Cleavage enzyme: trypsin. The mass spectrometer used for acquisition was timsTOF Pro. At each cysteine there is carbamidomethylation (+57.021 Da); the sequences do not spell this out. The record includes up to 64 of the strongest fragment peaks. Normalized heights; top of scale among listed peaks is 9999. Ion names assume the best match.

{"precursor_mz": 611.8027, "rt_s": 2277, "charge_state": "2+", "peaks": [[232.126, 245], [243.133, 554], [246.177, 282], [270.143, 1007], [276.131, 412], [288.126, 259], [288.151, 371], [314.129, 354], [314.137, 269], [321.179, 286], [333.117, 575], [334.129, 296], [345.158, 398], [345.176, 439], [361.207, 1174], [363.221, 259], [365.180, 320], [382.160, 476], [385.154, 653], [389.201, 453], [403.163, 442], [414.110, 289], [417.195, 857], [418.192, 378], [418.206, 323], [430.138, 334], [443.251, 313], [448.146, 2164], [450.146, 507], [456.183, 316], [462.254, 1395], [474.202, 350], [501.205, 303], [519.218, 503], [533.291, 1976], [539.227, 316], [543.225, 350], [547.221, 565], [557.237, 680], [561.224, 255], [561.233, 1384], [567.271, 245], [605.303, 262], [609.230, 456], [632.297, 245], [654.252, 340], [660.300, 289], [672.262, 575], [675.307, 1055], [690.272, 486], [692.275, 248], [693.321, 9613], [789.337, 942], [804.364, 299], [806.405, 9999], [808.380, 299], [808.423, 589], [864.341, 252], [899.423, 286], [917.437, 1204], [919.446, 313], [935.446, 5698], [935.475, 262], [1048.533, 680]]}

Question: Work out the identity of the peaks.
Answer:
m/z 246.177: y2 +VK
m/z 361.207: y3 +D
m/z 462.254: y4 +T
m/z 533.291: y5 +A
m/z 693.321: y6 +C
m/z 806.405: y7 +I
m/z 935.446: y8 +E
m/z 1048.533: y9 +L
m/z 288.151: b3 +SSL
m/z 417.195: b4 +E
m/z 675.307: y6-H2O
m/z 917.437: y8-H2O
m/z 270.143: b3-H2O
m/z 389.201: a4
m/z 243.133: int. LE
m/z 345.158: int. ICA
m/z 385.154: int. EIC-H2O
m/z 403.163: int. EIC
m/z 443.251: int. SLEI
m/z 448.146: int. CATD
m/z 474.202: int. EICA

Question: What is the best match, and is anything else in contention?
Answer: SSLEICATDVK
Certainty: high

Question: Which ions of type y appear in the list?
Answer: y2, y3, y4, y5, y6, y7, y8 and y9.

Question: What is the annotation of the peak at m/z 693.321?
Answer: It is y6 at m/z 693.321: the last 6 residues (CATDVK), charge 1+.

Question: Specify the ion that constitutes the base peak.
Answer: The annotation at m/z 806.405 is y7, which stands for the last 7 residues (ICATDVK), charge 1+.

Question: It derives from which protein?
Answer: Complement component C7 (c7a, A0A6P6P9D4, Carassius auratus), residues 771 to 781; the same sequence is also encoded elsewhere (other genes: 9).